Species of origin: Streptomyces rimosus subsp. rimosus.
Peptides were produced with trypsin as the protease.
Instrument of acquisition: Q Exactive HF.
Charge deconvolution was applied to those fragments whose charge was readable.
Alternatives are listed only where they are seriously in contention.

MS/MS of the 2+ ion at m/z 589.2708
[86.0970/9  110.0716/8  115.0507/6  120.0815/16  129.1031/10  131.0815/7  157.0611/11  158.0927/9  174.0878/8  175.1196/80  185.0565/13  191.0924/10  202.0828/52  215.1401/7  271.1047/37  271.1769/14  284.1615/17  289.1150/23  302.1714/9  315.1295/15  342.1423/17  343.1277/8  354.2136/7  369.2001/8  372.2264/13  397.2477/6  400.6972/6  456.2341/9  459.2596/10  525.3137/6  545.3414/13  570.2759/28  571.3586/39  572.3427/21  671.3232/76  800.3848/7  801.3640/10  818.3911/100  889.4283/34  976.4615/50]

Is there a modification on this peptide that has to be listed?
No modifications to list.

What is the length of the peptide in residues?
Peptide length = 11 residues.

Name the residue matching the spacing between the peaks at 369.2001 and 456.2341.
The difference is 87.0340, which corresponds to serine (S), residue mass 87.0320.

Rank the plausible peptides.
{"SNSAFTNSGHR": "confident"}

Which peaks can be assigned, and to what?
175.1196 [y1+]; 369.2001 [y3+]; 456.2341 [y4+]; 570.2759 [y5+]; 671.3232 [y6+]; 818.3911 [y7+]; 889.4283 [y8+]; 976.4615 [y9+]; 202.0828 [b2+]; 289.1150 [b3+]; 158.0927 [y1-NH3+]; 800.3848 [y7-H2O+]; 801.3640 [y7-NH3+]; 400.6972 [y7-H2O++]; 185.0565 [b2-NH3+]; 271.1047 [b3-H2O+]; 342.1423 [b4-H2O+]; 343.1277 [b4-NH3+]; 174.0878 [a2+]; 110.0716 [immonium H]; 120.0815 [immonium F]

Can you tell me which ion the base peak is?
That peak, m/z 818.3911, is y7+: the last 7 residues (FTNSGHR), charge 1+.